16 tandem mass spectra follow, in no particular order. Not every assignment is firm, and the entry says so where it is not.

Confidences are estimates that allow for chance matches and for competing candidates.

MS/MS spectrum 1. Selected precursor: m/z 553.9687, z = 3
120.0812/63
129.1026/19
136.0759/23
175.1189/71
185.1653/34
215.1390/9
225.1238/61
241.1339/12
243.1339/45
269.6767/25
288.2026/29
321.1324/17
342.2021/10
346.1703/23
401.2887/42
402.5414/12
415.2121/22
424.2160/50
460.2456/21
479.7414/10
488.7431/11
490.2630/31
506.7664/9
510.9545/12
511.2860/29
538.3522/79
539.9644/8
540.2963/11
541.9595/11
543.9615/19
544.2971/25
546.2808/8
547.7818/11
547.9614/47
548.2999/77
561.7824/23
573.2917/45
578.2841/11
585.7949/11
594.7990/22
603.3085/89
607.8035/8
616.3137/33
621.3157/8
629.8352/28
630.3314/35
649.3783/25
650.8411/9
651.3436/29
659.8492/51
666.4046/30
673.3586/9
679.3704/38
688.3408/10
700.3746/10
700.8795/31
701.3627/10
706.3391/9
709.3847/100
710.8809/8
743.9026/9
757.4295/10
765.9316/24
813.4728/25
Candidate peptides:
* S[Phospho]LVIPEKFQHILR (confidence 0.80)
Matched peaks: 175.12 = y1 +R; 288.20 = y2 +L; 401.29 = y3 +I; 269.68 = y4^2 +H; 666.40 = y5 +Q; 813.47 = y6 +F; 424.22 = b7^2; 561.78 = b9^2 +FQ; 649.38 = y5-NH3; 415.21 = b7-H2O^2; 547.96 = p-H2O^3; 548.30 = p-NH3^3; 120.08 = Imm-F

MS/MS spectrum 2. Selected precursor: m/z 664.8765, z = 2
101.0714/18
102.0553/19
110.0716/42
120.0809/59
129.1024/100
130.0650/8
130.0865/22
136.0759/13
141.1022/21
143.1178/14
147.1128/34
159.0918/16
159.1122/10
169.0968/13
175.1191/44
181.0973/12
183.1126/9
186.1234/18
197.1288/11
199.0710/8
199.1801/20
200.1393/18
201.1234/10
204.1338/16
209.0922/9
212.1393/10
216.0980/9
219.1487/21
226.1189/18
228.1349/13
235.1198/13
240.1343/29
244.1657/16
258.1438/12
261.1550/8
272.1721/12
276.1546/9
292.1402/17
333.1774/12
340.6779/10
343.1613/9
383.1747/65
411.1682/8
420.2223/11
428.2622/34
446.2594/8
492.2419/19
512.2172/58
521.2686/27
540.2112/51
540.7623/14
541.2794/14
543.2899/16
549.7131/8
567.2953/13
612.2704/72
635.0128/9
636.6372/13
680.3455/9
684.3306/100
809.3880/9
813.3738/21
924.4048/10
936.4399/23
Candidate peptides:
* AKQD[Carbamidomethyl]VIEVIEK (confidence 0.10)
* AKQDVIEVIE[Carbamidomethyl]K (confidence 0.10)
* AKQDVIE[Carbamidomethyl]VIEK (confidence 0.05)
These differ only in where the modification sits.
Matched peaks (top candidate): 147.11 = y1 +K; 276.15 = y2 +E; 200.14 = b2 +AK; 129.10 = y1-H2O; 130.09 = y1-NH3; 258.14 = y2-H2O; 183.11 = b2-NH3; 101.07 = Imm-Q; 102.06 = Imm-E

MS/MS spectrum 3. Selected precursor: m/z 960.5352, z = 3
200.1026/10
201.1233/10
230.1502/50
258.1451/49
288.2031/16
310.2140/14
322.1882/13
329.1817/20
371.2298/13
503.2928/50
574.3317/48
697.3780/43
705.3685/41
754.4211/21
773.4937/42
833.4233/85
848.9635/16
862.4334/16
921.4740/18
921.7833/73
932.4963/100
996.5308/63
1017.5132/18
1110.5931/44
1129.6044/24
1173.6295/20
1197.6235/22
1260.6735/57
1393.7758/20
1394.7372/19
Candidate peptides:
* [Carbamidomethyl]-SILTQPHLYSPVLISQLVQMASQLR (confidence 0.55)
* SILTQPH[Carbamidomethyl]LYSPVLISQLVQMASQLR (confidence 0.05)
These differ only in where the modification sits.
Matched peaks (top candidate): 288.20 = y2 +LR; 503.29 = y4 +SQ; 574.33 = y5 +A; 705.37 = y6 +M; 833.42 = y7 +Q; 932.50 = y8 +V; 1173.63 = y10 +QL; 1260.67 = y11 +S; 258.15 = b2 +[Carbamidomethyl]-SI; 371.23 = b3 +L; 697.38 = b6 +TQP; 1110.59 = b9 +HLY; 1197.62 = b10 +S; 230.15 = a2; 201.12 = int. IS; 310.21 = int. PVL; 329.18 = int. ISQ

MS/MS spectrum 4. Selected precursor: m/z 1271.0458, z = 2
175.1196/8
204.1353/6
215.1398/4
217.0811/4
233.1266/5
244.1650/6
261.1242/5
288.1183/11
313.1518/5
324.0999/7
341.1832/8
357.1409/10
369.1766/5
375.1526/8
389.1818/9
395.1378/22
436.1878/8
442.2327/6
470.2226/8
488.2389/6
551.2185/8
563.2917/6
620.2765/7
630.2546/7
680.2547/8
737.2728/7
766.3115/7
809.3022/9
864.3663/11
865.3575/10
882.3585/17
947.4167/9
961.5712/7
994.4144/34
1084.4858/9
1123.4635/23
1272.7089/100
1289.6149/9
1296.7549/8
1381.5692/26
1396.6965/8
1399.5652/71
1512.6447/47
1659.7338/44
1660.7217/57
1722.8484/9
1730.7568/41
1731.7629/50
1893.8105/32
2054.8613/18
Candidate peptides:
* TGESLC[Carbamidomethyl]YAFIEFEK[Carbamidomethyl]EEDC[Carbamidomethyl]EK (confidence 0.70)
Matched peaks: 436.19 = y3 +C[Carbamidomethyl]EK; 551.22 = y4 +D; 680.25 = y5 +E; 809.30 = y6 +E; 994.41 = y7 +K[Carbamidomethyl]; 1123.46 = y8 +E; 1399.57 = y10 +EF; 1512.64 = y11 +I; 1659.73 = y12 +F; 1730.76 = y13 +A; 1893.81 = y14 +Y; 947.42 = y14^2; 288.12 = b3 +TGE; 375.15 = b4 +S; 488.24 = b5 +L; 882.36 = b8 +C[Carbamidomethyl]YA; 1381.57 = y10-H2O; 357.14 = b4-H2O; 470.22 = b5-H2O; 630.25 = b6-H2O; 864.37 = b8-H2O; 217.08 = int. ES; 324.10 = int. C[Carbamidomethyl]Y; 395.14 = int. C[Carbamidomethyl]YA; 1731.76 = y13 isotope

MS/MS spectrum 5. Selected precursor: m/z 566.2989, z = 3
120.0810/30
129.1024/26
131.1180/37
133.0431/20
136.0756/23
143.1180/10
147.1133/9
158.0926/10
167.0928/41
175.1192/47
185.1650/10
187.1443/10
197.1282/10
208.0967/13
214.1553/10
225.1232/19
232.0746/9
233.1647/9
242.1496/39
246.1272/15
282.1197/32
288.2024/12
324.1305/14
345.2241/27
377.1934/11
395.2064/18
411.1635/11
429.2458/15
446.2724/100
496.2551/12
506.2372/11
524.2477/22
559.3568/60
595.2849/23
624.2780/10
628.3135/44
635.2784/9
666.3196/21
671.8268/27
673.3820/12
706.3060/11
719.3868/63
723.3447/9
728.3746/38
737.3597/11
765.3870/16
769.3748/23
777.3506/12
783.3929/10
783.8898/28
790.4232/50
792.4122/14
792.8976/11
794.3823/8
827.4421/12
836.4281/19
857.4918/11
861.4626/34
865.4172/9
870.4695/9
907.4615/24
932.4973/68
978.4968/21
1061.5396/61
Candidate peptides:
* LQISH[Carbamidomethyl]EAAAC[Carbamidomethyl]ITGLR (confidence 0.85)
PTMs: carbamidomethylation on H5 and carbamidomethylation on C10; Calculated monoisotopic mass: 1695.8726 Da; Explained intensity: 67%
Matched peaks: 175.12 = y1 +R; 288.20 = y2 +L; 345.22 = y3 +G; 446.27 = y4 +T; 559.36 = y5 +I; 719.39 = y6 +C[Carbamidomethyl]; 790.42 = y7 +A; 861.46 = y8 +A; 932.50 = y9 +A; 1061.54 = y10 +E; 628.31 = y11^2 +H[Carbamidomethyl]; 671.83 = y12^2 +S; 728.37 = y13^2 +I; 242.15 = b2 +LQ; 765.39 = b6; 836.43 = b7 +A; 907.46 = b8 +A; 978.50 = b9 +A; 158.09 = y1-NH3; 429.25 = y4-NH3; 783.39 = y14-H2O^2; 783.89 = y14-NH3^2; 225.12 = b2-NH3; 214.16 = a2; 232.07 = int. AC[Carbamidomethyl]; 282.12 = int. SH[Carbamidomethyl]; 324.13 = int. H[Carbamidomethyl]E; 377.19 = int. ISH[Carbamidomethyl]-H2O; 395.21 = int. ISH[Carbamidomethyl]; 411.16 = int. SH[Carbamidomethyl]E; 524.25 = int. ISH[Carbamidomethyl]E; 133.04 = Imm-C(cam)

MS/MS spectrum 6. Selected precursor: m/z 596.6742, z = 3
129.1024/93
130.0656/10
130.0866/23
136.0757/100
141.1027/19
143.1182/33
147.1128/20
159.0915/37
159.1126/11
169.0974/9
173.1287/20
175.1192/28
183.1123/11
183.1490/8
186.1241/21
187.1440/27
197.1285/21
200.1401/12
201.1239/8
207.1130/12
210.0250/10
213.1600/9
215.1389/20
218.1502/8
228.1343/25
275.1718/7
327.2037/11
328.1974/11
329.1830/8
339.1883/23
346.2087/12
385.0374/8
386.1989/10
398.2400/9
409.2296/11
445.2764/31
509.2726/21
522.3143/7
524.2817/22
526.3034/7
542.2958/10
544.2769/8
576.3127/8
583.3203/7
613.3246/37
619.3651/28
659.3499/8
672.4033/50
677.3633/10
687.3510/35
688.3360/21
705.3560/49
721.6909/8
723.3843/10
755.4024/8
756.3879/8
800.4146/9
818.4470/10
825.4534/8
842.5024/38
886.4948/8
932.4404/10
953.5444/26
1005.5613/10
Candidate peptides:
* [Carbamidomethyl]-EIKNYIQGINLVQAK (confidence 0.65)
* EIK[Carbamidomethyl]NYIQGINLVQAK (confidence 0.05)
These differ only in where the modification sits.
Matched peaks (top candidate): 147.11 = y1 +K; 218.15 = y2 +A; 346.21 = y3 +Q; 445.28 = y4 +V; 672.40 = y6 +NL; 842.50 = y8 +GI; 542.30 = b4; 705.36 = b5 +Y; 818.45 = b6 +I; 129.10 = y1-H2O; 130.09 = y1-NH3; 200.14 = y2-H2O; 201.12 = y2-NH3; 328.20 = y3-H2O; 329.18 = y3-NH3; 953.54 = y9-NH3; 524.28 = b4-H2O; 687.35 = b5-H2O; 688.34 = b5-NH3; 677.36 = a5; 213.16 = int. LV; 228.13 = int. IN; 327.20 = int. NLV; 398.24 = int. GINL; 136.08 = Imm-Y

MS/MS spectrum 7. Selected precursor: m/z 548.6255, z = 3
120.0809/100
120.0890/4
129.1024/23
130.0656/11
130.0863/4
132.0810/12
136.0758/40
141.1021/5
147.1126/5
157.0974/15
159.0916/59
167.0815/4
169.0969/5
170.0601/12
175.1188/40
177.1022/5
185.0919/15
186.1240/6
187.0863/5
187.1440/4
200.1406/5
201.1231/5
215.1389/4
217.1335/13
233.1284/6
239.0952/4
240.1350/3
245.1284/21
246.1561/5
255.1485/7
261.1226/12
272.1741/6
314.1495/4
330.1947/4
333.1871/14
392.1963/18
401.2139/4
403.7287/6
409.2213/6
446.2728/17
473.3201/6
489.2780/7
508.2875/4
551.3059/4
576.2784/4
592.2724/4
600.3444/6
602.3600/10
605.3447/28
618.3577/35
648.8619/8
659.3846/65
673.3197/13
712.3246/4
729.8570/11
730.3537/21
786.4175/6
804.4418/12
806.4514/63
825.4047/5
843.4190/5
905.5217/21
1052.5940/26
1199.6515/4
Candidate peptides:
* YPSPFFVFGEK[Carbamidomethyl]IR (confidence 0.70)
Matched peaks: 175.12 = y1 +R; 473.32 = y3 +K[Carbamidomethyl]I; 602.36 = y4 +E; 659.38 = y5 +G; 330.19 = y5^2; 806.45 = y6 +F; 403.73 = y6^2; 905.52 = y7 +V; 1052.59 = y8 +F; 1199.65 = y9 +F; 648.86 = y10^2 +P; 261.12 = b2 +YP; 592.27 = b5 +SPF; 233.13 = a2; 157.10 = int. PS-CO; 167.08 = int. PS-H2O; 185.09 = int. PS; 217.13 = int. PF-CO; 245.13 = int. PF; 392.20 = int. PFF; 576.28 = int. PSPFF; 120.08 = Imm-F; 136.08 = Imm-Y

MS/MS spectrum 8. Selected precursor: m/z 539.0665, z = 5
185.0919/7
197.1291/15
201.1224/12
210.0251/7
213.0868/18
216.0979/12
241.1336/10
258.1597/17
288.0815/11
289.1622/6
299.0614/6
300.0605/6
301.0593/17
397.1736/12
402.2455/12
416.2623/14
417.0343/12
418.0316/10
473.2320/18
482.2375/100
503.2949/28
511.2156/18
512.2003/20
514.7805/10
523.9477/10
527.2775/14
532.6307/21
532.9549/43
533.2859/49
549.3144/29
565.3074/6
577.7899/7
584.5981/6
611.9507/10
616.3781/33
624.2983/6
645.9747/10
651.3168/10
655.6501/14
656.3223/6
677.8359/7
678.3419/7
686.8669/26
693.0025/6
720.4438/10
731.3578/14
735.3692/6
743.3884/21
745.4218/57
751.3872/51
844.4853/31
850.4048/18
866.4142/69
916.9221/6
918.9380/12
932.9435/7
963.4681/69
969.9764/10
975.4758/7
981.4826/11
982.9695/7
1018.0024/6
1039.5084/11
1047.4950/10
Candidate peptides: no reliable match

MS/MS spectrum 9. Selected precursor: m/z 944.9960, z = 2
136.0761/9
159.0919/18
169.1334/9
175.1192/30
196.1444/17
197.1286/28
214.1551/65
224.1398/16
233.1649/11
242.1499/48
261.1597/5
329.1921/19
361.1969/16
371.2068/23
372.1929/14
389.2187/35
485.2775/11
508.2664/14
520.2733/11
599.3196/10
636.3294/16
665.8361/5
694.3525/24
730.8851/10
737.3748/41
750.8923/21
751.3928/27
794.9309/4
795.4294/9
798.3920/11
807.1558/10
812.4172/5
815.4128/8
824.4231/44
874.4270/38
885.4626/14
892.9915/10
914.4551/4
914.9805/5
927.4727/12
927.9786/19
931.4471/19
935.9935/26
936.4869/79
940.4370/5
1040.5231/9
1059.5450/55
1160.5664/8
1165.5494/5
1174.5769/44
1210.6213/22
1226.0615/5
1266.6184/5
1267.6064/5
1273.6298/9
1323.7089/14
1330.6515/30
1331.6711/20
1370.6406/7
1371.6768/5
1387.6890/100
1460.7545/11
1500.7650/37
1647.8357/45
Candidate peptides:
* QIFLGGVDK[Carbamidomethyl]HTQFWR (confidence 0.45)
* QIFLGGVDKH[Carbamidomethyl]TQFWR (confidence 0.30)
These differ only in where the modification sits.
Matched peaks (top candidate): 175.12 = y1 +R; 361.20 = y2 +W; 508.27 = y3 +F; 636.33 = y4 +Q; 737.37 = y5 +T; 874.43 = y6 +H; 1059.55 = y7 +K[Carbamidomethyl]; 1174.58 = y8 +D; 1273.63 = y9 +V; 1330.65 = y10 +G; 665.84 = y10^2; 1387.69 = y11 +G; 694.35 = y11^2; 1500.77 = y12 +L; 750.89 = y12^2; 1647.84 = y13 +F; 824.42 = y13^2; 242.15 = b2 +QI; 389.22 = b3 +F; 1370.64 = y11-NH3; 815.41 = y13-H2O^2; 224.14 = b2-H2O; 371.21 = b3-H2O; 372.19 = b3-NH3; 485.28 = b4-NH3; 599.32 = b6-NH3; 812.42 = b8-H2O; 214.16 = a2; 935.99 = p-H2O^2; 936.49 = p-NH3^2; 233.16 = int. IF-CO; 261.16 = int. IF; 159.09 = Imm-W; 751.39 = y12^2 isotope

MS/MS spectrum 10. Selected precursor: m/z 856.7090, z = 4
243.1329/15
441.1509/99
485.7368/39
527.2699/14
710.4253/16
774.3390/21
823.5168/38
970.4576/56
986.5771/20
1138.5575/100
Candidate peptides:
* RAAQVALLYLQELAEELSTALPAPVSC[Carbamidomethyl]PEGPK isolated at M+2 (confidence 0.60)
Matched peaks: 774.34 = y7; 970.46 = y9 +PV; 485.74 = y9^2; 1138.56 = y11 +PA; 710.43 = b7; 823.52 = b8 +L; 986.58 = b9 +Y; 243.13 = int. EL

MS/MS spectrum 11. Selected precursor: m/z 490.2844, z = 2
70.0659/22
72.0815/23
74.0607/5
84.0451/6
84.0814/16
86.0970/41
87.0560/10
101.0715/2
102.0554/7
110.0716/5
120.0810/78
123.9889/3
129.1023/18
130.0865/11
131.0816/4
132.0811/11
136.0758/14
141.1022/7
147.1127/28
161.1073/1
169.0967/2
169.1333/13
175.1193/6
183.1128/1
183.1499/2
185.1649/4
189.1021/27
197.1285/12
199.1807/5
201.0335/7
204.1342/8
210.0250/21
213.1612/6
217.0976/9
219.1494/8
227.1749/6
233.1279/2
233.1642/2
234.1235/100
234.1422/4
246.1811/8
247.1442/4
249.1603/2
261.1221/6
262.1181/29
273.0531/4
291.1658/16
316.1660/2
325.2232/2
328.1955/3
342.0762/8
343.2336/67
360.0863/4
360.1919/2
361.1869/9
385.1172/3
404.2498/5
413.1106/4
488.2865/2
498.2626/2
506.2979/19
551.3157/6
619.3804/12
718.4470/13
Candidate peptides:
* [Carbamidomethyl]-GFVLYPVK (confidence 0.70)
Matched peaks: 147.11 = y1 +K; 246.18 = y2 +V; 343.23 = y3 +P; 506.30 = y4 +Y; 619.38 = y5 +L; 718.45 = y6 +V; 262.12 = b2 +[Carbamidomethyl]-GF; 361.19 = b3 +V; 129.10 = y1-H2O; 130.09 = y1-NH3; 325.22 = y3-H2O; 488.29 = y4-H2O; 87.06 = a1; 234.12 = a2; 169.13 = int. PV-CO; 185.16 = int. VL-CO; 197.13 = int. PV; 213.16 = int. VL; 219.15 = int. FV-CO; 233.13 = int. YP-CO; 247.14 = int. FV; 261.12 = int. YP; 360.19 = int. YPV; 70.07 = Imm-P; 72.08 = Imm-V; 84.08 = Imm-K-NH3; 86.10 = Imm-L/I; 120.08 = Imm-F; 136.08 = Imm-Y

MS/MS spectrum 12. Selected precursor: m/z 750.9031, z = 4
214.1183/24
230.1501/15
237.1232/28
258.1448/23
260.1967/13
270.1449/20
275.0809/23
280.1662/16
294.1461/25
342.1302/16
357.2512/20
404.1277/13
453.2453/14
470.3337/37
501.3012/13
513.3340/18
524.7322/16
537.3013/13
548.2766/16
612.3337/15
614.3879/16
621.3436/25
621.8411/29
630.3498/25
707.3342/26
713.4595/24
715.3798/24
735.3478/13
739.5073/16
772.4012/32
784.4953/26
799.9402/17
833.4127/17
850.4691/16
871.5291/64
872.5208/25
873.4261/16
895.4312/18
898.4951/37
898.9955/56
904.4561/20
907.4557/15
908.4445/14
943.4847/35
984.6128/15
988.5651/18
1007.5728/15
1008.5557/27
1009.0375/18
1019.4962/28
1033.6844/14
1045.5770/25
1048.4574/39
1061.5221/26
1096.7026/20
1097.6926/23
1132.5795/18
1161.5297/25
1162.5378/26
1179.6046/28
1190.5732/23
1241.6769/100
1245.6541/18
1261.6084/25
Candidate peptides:
* NVASVC[Carbamidomethyl]LQIGYPTVASVPHSIINGYK[Carbamidomethyl]R (confidence 0.30)
* NVASVC[Carbamidomethyl]LQIGYPTVASVPH[Carbamidomethyl]SIINGYKR (confidence 0.05)
These differ only in where the modification sits.
Matched peaks (top candidate): 1007.57 = y8; 1241.68 = y10 +PH; 621.34 = y10^2; 898.50 = y16^2; 1008.56 = y18^2 +GY; 214.12 = b2 +NV; 612.33 = y10-H2O^2; 453.25 = b5-H2O; 621.84 = y10^2 isotope; 899.00 = y16^2 isotope

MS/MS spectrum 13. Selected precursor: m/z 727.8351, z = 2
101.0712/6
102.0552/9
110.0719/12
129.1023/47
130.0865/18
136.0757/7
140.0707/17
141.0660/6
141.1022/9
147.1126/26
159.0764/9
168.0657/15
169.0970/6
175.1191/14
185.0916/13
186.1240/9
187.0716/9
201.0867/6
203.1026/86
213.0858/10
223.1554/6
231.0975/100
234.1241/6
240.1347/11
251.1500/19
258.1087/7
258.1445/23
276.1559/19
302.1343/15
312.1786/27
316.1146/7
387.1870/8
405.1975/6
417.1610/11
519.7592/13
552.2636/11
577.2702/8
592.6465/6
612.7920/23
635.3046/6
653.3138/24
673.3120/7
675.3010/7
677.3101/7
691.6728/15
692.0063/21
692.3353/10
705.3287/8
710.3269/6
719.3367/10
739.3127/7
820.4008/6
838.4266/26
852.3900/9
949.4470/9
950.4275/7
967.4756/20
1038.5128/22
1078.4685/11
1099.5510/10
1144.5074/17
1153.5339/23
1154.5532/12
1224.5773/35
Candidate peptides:
* TEADAEK[Carbamidomethyl]TFEEK (confidence 0.75)
Matched peaks: 147.11 = y1 +K; 276.16 = y2 +E; 405.20 = y3 +E; 552.26 = y4 +F; 653.31 = y5 +T; 838.43 = y6 +K[Carbamidomethyl]; 967.48 = y7 +E; 1038.51 = y8 +A; 519.76 = y8^2; 1153.53 = y9 +D; 577.27 = y9^2; 1224.58 = y10 +A; 612.79 = y10^2; 677.31 = y11^2 +E; 231.10 = b2 +TE; 302.13 = b3 +A; 417.16 = b4 +D; 129.10 = y1-H2O; 130.09 = y1-NH3; 258.14 = y2-H2O; 387.19 = y3-H2O; 635.30 = y5-H2O; 213.09 = b2-H2O; 203.10 = a2; 159.08 = int. AD-CO; 187.07 = int. AD; 201.09 = int. EA; 258.11 = int. ADA; 316.11 = int. EAD; 102.06 = Imm-E

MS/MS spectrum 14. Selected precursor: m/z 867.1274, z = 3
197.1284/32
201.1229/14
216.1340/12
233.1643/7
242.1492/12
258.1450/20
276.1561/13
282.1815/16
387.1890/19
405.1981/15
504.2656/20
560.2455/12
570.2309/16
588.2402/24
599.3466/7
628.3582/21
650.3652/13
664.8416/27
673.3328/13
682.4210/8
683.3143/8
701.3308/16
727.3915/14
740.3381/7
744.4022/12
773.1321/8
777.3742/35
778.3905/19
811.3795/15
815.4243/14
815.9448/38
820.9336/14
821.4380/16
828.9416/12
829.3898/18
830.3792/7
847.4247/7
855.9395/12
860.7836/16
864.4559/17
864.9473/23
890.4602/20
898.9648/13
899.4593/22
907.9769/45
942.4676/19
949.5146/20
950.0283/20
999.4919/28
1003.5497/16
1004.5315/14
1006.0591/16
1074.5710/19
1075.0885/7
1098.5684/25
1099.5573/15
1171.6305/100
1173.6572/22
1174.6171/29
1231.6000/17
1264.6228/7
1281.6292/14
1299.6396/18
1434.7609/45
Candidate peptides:
* ETYGHLGALGVGGSKPALISWVEEK isolated at M+1 (confidence 0.99)
PTMs: none; Calculated monoisotopic mass: 2597.3490 Da; Explained intensity: 53%
Matched peaks: 276.16 = y2 +EK; 405.20 = y3 +E; 504.27 = y4 +V; 777.37 = y6 +SW; 890.46 = y7 +I; 1003.55 = y8 +L; 1074.57 = y9 +A; 1171.63 = y10 +P; 650.37 = y11^2 +K; 828.94 = y16^2; 949.51 = y19^2 +GAL; 1006.06 = y20^2 +L; 588.24 = b5; 701.33 = b6 +L; 829.39 = b8 +GA; 942.47 = b9 +L; 999.49 = b10 +G; 1098.57 = b11 +V; 1299.64 = b14 +GGS; 258.15 = y2-H2O; 387.19 = y3-H2O; 570.23 = b5-H2O; 683.31 = b6-H2O; 740.34 = b7-H2O; 811.38 = b8-H2O; 1281.63 = b14-H2O; 560.25 = a5; 673.33 = a6; 860.78 = p-H2O^3; 201.12 = int. IS; 216.13 = int. SK; 242.15 = int. LGA; 282.18 = int. PAL

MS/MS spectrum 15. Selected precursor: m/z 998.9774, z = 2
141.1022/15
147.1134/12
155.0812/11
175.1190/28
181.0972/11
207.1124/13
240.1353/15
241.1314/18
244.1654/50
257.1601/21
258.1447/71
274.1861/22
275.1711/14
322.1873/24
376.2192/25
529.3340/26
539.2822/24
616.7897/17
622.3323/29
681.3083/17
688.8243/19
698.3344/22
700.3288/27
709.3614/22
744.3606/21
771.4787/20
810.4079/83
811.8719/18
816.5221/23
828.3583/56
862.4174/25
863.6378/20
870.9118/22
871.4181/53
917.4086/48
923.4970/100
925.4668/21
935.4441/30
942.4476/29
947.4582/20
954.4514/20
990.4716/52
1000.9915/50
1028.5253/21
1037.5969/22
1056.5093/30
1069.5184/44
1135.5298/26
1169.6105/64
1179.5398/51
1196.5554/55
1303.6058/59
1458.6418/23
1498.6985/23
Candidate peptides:
* KEELNFTH[Carbamidomethyl]IC[Carbamidomethyl]EYTQK (confidence 0.45)
* K[Carbamidomethyl]EELNFTHIC[Carbamidomethyl]EYTQK (confidence 0.15)
* KEE[Carbamidomethyl]LNFTHIC[Carbamidomethyl]EYTQK (confidence 0.05)
These differ only in where the modification sits.
Matched peaks (top candidate): 147.11 = y1 +K; 275.17 = y2 +Q; 376.22 = y3 +T; 539.28 = y4 +Y; 828.36 = y6 +C[Carbamidomethyl]E; 1135.53 = y8 +H[Carbamidomethyl]I; 258.14 = b2 +KE; 862.42 = b7; 1056.51 = b8 +H[Carbamidomethyl]; 1169.61 = b9 +I; 1458.64 = b11 +C[Carbamidomethyl]E; 257.16 = y2-H2O; 240.14 = b2-H2O; 744.36 = b6-NH3; 917.41 = b14-NH3^2; 990.47 = p-NH3^2

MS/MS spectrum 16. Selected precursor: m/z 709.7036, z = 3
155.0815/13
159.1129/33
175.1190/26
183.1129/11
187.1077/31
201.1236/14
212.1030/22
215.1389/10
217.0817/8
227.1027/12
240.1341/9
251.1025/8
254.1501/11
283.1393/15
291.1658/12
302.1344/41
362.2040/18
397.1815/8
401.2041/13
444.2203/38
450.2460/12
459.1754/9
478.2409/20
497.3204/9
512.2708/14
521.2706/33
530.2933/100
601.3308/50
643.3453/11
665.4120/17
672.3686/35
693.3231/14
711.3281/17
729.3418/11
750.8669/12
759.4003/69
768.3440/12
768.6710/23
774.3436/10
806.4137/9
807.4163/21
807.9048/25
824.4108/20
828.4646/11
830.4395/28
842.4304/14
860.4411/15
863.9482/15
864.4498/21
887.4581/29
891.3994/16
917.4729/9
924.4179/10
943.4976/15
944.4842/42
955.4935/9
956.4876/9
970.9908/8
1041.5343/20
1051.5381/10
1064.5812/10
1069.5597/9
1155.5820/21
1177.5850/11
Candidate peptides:
* SVDVILDDDLVDK[Carbamidomethyl]AKPGDR (confidence 0.65)
Matched peaks: 175.12 = y1 +R; 444.22 = y4 +PGD; 643.35 = y6 +AK; 828.46 = y7 +K[Carbamidomethyl]; 943.50 = y8 +D; 750.87 = y13^2; 807.42 = y14^2 +L; 863.95 = y15^2 +I; 970.99 = y17^2 +DV; 187.11 = b2 +SV; 302.13 = b3 +D; 401.20 = b4 +V; 842.43 = b15^2; 159.11 = a2; 459.18 = int. LDDD; 864.45 = y15^2 isotope

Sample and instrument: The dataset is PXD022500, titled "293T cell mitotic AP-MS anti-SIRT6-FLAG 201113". The specimen is from Homo sapiens. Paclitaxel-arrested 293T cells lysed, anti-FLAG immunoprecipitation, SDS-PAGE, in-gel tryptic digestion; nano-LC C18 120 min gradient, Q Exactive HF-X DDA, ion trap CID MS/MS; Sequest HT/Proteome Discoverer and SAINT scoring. Sample details: strain: HEK293T; material: cells; treatment: paclitaxel (mitotic arrest); time: mitosis; medium: DMEM with 10% fetal bovine serum; extract: anti-FLAG immunoprecipitation, in-gel digest. The digestion used trypsin. Peptide fragmentation: HCD.